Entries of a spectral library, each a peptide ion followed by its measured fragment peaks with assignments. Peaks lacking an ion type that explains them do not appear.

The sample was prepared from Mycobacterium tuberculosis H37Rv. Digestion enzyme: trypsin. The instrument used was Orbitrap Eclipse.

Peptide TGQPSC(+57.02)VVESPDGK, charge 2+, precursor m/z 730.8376
(129.102,0.12) "y1-H2O",(157.097,0.08) "int PS-CO",(159.076,0.25) "b2",
(185.092,0.10) "int PS",(204.135,0.20) "y2",(287.136,0.23) "b3",
(327.111,0.08) "int PSC(+57.02)-H2O",(345.122,0.17) "int PSC(+57.02)",(398.202,0.08) "y4-H2O",
(416.214,0.41) "y4",(444.192,0.14) "int PSC(+57.02)V",(485.234,0.08) "y5-H2O",
(503.246,0.42) "y5",(543.261,0.09) "int PSC(+57.02)VV",(587.777,0.39) "y11 2+",
(614.274,0.15) "y6-H2O",(632.289,0.29) "y6",(642.794,0.12) "y12-H2O 2+",
(830.430,0.19) "y8",(990.455,0.28) "y9",(1077.485,0.33) "y10",
(1174.542,1.00) "y11"
How sure: near certain